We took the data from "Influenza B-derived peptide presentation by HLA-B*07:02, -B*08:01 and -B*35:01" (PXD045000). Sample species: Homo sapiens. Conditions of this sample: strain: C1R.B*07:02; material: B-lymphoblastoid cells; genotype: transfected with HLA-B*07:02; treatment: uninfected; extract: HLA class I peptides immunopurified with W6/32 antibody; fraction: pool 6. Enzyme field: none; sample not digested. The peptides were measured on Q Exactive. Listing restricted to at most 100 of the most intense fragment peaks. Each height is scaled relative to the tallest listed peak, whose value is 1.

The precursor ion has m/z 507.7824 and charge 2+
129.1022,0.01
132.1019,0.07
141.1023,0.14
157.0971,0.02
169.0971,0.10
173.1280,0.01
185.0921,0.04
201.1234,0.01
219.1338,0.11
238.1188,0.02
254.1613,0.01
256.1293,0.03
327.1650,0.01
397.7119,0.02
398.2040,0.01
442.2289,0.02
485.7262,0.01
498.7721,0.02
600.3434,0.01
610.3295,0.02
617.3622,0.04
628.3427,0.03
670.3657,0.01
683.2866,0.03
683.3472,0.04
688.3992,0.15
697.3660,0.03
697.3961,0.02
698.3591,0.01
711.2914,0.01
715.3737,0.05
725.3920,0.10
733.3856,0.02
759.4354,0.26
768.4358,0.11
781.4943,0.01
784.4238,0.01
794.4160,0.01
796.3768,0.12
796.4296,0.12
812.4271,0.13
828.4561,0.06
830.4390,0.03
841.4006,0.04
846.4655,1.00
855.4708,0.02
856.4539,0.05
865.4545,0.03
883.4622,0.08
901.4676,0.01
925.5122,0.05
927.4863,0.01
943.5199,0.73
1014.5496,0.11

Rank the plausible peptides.
  APSAARELSL (almost certain)

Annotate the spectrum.
y1: 132.1019
y2: 219.1338
y5: 617.3622
y6: 688.3992
y7: 759.4354
y8: 846.4655
y9: 943.5199
b2: 169.0971
b3: 256.1293
b4: 327.1650
b5: 398.2040
b7: 683.3472
b8: 796.4296
b9: 883.4622
y2-18: 201.1234
y8-18: 828.4561
y9-18: 925.5122
b3-18: 238.1188
b9-18: 865.4545
a2: 141.1023
a8: 768.4358
a9: 855.4708
precursor-18^2: 498.7721
int PS-28: 157.0971
int PS: 185.0921

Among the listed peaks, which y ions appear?
y1, y2, y5, y6, y7, y8 and y9.

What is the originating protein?
CST complex subunit STN1 (STN1, Q9H668), residues 100 to 109.